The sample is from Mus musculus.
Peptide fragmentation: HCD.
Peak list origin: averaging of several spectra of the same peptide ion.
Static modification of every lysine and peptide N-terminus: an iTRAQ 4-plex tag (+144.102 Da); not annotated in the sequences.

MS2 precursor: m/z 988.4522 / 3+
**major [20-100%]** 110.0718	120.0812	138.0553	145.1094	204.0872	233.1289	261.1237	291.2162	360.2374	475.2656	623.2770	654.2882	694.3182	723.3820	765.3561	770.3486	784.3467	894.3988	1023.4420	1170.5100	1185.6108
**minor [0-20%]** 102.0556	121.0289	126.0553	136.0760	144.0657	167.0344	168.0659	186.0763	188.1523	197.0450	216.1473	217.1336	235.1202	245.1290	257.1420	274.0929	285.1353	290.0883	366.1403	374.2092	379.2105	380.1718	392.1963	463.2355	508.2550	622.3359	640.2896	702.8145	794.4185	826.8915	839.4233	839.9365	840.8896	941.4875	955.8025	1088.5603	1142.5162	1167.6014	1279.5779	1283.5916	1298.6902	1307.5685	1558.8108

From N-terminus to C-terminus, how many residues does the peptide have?
It contains 22 residues.

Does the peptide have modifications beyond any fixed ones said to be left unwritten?
Yes, phosphorylation on S21.

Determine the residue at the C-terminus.
K = lysine.

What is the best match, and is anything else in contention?
AYEDAAEEFHPYIPFFATFDS(ph)K
How sure: 0.99
Lower-ranked matches: none close

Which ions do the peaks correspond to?
y1 +K = 291.2162 | y9 = 1283.5916 | b1 +A = 216.1473 | b2 +Y = 379.2105 | b3 +E = 508.2550 | b4 +D = 623.2770 | b5 +A = 694.3182 | b6 +A = 765.3561 | b7 +E = 894.3988 | b8 +E = 1023.4420 | b9 +F = 1170.5100 | b10 +H = 1307.5685 | b10++ = 654.2882 | b11++ +P = 702.8145 | b12++ +Y = 784.3467 | b13++ +I = 840.8896 | y2-H3PO4 = 360.2374 | y3-H3PO4 = 475.2656 | y4-H3PO4 = 622.3359 | y5-H3PO4 = 723.3820 | y6-H3PO4 = 794.4185 | y7-H3PO4 = 941.4875 | y8-H3PO4 = 1088.5603 | y9-H3PO4 = 1185.6108 | y10-H3PO4 = 1298.6902 | y12-H3PO4 = 1558.8108 | a1 = 188.1523 | a9 = 1142.5162 | a10 = 1279.5779 | p-H3PO4+++ = 955.8025 | internal PF-CO = 217.1336 | internal PY-CO = 233.1289 | internal HP = 235.1202 | internal PF = 245.1290 | internal FH-CO = 257.1420 | internal PY = 261.1237 | internal FH = 285.1353 | internal PYI = 374.2092 | internal PFF = 392.1963 | internal PFFA = 463.2355 | immonium E = 102.0556 | immonium H = 110.0718 | immonium F = 120.0812 | immonium Y = 136.0760 | cleaved tag = 145.1094

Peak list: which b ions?
b1, b2, b3, b4, b5, b6, b7, b8, b9, b10, b11, b12 and b13.

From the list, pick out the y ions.
y1 and y9.